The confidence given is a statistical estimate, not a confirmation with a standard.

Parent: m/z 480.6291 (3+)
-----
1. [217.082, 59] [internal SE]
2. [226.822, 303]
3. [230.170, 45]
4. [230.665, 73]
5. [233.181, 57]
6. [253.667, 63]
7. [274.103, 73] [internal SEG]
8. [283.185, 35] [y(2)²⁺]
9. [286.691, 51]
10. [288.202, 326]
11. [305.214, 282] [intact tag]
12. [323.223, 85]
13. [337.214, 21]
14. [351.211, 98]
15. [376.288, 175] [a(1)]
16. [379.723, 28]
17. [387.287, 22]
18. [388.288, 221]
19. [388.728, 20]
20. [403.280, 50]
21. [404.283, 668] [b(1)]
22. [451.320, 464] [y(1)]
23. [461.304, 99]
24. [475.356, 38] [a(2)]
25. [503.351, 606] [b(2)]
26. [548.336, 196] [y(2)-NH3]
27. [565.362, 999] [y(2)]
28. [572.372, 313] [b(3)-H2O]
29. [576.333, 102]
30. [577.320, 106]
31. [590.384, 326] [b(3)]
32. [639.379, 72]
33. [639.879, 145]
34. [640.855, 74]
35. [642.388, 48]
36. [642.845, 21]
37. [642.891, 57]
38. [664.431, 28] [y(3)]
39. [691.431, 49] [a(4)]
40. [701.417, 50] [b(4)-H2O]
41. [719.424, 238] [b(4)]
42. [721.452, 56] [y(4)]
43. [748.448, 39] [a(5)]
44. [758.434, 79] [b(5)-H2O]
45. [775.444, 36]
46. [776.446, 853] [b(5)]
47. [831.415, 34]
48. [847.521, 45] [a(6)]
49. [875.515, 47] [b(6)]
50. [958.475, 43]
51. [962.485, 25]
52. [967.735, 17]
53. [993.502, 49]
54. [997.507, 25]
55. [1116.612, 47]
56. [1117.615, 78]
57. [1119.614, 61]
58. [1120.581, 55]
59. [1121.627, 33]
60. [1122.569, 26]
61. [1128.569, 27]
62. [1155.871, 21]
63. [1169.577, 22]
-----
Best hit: [+304.2071]-VVSEGVNK[+304.2071]
Conf.: confident
Formula: C51[13C]14H112N12[15N]4O19
Theoretical neutral mass: 1438.8641 Da
Share of listed intensity explained: 67%
Backbone bonds with an ion: 7 of 7
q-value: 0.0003
From protein: Iron-regulated ABC transporter ATPase subunit SufC (sufC, Q6MRA5)
Location: 189-196
Species: Bdellovibrio bacteriovorus
Observed mass: 1438.865 Da

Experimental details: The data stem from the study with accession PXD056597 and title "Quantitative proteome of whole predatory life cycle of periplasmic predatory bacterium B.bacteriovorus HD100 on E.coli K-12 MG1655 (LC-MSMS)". Material from Bdellovibrio bacteriovorus HD100 was analysed. The sample: strain: HD100 and K-12 MG1655; material: cell pellet; genotype: wild type; medium: Ca/HEPES buffer. The peptides come from proteins digested with trypsin. Mass spectrometer used: Orbitrap Fusion Lumos.